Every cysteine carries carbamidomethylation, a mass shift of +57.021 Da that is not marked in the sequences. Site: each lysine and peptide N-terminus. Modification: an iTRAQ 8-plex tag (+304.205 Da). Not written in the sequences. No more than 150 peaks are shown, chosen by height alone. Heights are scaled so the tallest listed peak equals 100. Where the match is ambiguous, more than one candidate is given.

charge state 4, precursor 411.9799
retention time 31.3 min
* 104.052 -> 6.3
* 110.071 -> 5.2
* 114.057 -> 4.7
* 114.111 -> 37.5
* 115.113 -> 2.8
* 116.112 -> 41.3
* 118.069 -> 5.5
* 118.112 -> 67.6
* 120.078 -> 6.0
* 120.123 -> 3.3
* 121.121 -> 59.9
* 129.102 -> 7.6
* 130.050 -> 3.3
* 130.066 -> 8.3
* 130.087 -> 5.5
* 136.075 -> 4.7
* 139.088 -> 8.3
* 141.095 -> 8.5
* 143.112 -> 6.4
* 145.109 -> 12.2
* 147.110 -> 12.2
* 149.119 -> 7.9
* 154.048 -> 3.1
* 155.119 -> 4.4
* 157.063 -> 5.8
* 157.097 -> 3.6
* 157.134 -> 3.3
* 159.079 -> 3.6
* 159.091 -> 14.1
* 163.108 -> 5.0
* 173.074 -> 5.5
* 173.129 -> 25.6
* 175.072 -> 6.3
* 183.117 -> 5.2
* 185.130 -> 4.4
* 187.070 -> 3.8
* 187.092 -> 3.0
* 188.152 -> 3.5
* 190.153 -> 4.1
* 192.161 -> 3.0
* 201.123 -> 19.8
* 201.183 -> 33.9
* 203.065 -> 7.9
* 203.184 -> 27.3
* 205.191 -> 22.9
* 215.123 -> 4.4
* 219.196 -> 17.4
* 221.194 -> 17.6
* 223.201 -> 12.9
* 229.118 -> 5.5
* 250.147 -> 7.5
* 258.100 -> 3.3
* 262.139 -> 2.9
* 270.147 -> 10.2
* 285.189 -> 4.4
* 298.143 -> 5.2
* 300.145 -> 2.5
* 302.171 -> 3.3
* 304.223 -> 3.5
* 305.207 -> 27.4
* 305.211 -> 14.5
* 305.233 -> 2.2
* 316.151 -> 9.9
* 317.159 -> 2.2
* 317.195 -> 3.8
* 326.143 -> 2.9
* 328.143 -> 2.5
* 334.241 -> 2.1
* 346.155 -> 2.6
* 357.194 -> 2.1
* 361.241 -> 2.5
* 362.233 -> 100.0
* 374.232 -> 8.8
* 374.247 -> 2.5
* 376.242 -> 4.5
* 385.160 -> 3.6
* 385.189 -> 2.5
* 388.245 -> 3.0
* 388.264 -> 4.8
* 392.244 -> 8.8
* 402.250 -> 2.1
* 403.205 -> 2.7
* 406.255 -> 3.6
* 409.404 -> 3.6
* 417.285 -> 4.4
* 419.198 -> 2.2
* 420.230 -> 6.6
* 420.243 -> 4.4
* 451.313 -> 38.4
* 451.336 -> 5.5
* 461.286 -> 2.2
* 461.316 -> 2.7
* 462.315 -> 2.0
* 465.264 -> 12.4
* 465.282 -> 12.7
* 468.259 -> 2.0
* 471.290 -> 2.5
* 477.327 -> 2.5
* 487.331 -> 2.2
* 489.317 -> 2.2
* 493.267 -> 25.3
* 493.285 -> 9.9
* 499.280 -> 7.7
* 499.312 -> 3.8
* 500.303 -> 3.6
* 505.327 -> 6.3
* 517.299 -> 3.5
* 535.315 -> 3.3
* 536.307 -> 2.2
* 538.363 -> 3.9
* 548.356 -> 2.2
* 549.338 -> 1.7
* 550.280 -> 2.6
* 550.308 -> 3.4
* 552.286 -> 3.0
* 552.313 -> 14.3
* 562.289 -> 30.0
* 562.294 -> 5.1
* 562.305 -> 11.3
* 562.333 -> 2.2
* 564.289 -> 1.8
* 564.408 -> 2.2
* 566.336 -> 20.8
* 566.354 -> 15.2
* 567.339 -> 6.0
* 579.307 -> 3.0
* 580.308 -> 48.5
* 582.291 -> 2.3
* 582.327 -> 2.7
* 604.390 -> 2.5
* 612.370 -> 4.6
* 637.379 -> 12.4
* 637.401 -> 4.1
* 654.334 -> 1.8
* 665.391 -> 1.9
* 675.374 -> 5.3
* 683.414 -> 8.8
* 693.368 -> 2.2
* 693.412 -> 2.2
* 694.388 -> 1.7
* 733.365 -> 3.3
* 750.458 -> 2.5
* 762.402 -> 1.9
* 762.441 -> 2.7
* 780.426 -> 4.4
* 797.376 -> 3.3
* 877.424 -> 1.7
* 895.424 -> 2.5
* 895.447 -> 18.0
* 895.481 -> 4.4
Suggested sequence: GMSISDLADK
Chance of being right: 99%
Modifications: only the fixed ones | Chemical formula: C56[13C]14H121N17[15N]2O23S | Calculated monoisotopic mass: 1643.9014 Da | Precursor error: -6.6 ppm | Intensity explained: 42% | Backbone bonds with an ion: 8 of 9 | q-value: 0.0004 | From protein: MICOS complex subunit MIC60 (IMMT, A0ABI7VZU1) | Species: Felis catus | Residues whose order the peaks leave open: I4-S5
Fragment assignments: 104.052: immonium M | 114.111: tag reporter | 115.113: tag reporter | 116.112: tag reporter | 118.112: tag reporter | 121.121: tag reporter | 305.211: intact tag | 316.151: internal-ISD | 334.241: a1 | 362.233: b1 | 451.313: y1 | 465.282: a2 | 468.259: y6-NH3 2+ | 493.267: b2 | 552.313: a3 | 562.294: b3-H2O | 566.354: y2 | 580.308: b3 | 637.379: y3 | 675.374: b4-H2O | 750.458: y4 | 762.402: b5-H2O | 780.426: b5 | 877.424: b6-H2O | 895.447: b6

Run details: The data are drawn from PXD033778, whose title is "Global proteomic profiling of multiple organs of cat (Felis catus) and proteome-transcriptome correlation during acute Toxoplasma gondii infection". Sample organism: Felis catus. Experimental condition: time: 7 days post-infection. The peptides come from proteins digested with trypsin. Acquired on TripleTOF 5600.